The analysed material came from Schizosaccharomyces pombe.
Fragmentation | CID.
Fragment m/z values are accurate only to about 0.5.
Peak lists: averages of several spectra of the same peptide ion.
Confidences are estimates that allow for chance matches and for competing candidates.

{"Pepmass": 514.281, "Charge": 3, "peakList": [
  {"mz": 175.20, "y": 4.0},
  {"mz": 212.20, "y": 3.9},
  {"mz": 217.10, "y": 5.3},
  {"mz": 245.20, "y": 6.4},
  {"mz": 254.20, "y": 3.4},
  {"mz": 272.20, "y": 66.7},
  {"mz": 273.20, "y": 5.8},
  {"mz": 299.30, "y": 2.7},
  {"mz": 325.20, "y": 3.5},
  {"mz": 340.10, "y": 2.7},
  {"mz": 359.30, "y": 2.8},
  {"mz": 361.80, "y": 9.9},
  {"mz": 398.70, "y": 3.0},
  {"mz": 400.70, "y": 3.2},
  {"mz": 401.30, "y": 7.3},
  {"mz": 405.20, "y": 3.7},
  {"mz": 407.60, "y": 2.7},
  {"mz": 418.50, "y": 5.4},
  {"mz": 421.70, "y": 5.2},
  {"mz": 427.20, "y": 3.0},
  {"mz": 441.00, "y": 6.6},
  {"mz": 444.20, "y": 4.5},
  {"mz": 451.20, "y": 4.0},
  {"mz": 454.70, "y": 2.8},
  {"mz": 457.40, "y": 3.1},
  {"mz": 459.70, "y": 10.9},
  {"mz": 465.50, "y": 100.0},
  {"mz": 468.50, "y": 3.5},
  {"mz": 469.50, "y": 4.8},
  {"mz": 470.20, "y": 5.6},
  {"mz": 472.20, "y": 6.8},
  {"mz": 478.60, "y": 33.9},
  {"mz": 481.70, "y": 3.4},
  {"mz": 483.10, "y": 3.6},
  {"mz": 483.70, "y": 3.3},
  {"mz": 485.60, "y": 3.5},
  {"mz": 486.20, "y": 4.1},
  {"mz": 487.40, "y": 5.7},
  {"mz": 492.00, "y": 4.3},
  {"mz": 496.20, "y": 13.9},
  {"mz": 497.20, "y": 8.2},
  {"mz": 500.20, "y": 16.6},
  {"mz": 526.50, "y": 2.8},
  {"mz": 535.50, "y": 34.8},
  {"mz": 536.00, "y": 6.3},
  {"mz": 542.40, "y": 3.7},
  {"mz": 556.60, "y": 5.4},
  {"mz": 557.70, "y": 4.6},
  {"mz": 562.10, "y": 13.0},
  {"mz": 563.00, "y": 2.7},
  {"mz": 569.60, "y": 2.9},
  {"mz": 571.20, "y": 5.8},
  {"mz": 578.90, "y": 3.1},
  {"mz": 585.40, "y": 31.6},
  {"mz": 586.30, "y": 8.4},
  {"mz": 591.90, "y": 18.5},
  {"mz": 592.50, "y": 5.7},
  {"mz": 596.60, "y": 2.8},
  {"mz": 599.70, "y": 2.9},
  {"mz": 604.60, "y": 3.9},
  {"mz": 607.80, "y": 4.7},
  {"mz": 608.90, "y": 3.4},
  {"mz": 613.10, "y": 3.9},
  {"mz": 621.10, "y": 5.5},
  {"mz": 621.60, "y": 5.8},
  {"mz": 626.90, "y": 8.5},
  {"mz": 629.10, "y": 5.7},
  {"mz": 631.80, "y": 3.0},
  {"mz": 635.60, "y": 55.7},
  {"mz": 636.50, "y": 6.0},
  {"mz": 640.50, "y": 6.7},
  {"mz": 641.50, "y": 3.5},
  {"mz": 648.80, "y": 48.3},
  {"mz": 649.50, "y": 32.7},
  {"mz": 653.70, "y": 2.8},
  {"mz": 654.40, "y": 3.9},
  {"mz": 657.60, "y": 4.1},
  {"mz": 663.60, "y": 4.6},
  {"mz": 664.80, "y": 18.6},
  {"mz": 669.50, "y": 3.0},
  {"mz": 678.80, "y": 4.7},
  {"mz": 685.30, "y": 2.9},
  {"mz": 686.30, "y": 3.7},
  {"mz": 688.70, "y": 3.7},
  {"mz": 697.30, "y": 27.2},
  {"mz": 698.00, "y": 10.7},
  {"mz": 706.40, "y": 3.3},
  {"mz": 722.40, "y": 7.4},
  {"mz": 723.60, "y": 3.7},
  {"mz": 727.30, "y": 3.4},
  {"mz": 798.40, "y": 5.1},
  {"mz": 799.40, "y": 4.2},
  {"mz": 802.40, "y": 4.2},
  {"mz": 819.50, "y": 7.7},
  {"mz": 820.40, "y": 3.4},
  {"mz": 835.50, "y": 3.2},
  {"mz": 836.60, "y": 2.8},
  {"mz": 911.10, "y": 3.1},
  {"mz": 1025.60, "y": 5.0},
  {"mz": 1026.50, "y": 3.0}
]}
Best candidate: FPNLAYLHAIEPR (confidence 99%)
Formula: C73H109N19O18 | Calculated mass: 1539.8198 Da | Intensity explained: 58% | Backbone bonds with an ion: 11 of 12 | Protein: Putative NADPH dehydrogenase C5H10.10 (SPAC5H10.10, Q09671) | Location: 277-289 | Species: Schizosaccharomyces pombe | Residues whose order the peaks leave open: A9-I10
Fragment matches:
m/z 175.20: y1+
m/z 272.20: y2+
m/z 401.30: y3+
m/z 585.40: y5+
m/z 722.40: y6+
m/z 361.80: y6++
m/z 835.50: y7+
m/z 500.20: y8++
m/z 535.50: y9++
m/z 591.90: y10++
m/z 648.80: y11++
m/z 697.30: y12++
m/z 465.50: y12+++
m/z 245.20: b2+
m/z 359.30: b3+
m/z 472.20: b4+
m/z 706.40: b6+
m/z 819.50: b7+
m/z 478.60: b8++
m/z 635.60: b11++
m/z 562.10: b10-H2O++
m/z 586.30: y5+ isotope
m/z 723.60: y6+ isotope
m/z 820.40: b7+ isotope